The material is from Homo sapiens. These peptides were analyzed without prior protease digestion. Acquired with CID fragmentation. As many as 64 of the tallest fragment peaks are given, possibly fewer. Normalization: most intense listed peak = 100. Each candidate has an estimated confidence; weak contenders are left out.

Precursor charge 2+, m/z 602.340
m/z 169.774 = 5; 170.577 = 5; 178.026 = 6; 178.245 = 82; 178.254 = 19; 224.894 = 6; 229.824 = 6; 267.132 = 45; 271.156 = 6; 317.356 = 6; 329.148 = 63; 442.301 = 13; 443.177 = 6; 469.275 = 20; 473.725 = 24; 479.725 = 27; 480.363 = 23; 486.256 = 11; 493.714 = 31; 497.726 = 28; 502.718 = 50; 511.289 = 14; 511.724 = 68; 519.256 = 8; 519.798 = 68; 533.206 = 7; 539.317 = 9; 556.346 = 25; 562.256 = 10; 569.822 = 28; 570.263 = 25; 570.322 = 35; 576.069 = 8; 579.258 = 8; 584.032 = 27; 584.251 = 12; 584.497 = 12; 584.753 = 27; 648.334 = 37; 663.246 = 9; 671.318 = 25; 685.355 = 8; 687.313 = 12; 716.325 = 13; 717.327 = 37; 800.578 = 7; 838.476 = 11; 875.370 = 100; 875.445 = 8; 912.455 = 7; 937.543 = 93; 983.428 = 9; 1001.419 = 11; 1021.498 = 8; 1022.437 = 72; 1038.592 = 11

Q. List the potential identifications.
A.
1. KTLVNPANVTF (0.99)

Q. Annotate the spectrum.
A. 267.132 is y2 | 648.334 is y6 | 442.301 is b4 | 556.346 is b5 | 838.476 is b8 | 937.543 is b9 | 469.275 is b9(2+) | 1038.592 is b10 | 519.798 is b10(2+) | 539.317 is b5-NH3 | 511.289 is b10-NH3(2+)

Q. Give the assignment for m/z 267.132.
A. Peak m/z 267.132 -> y2: the last 2 residues (TF), charge 1+.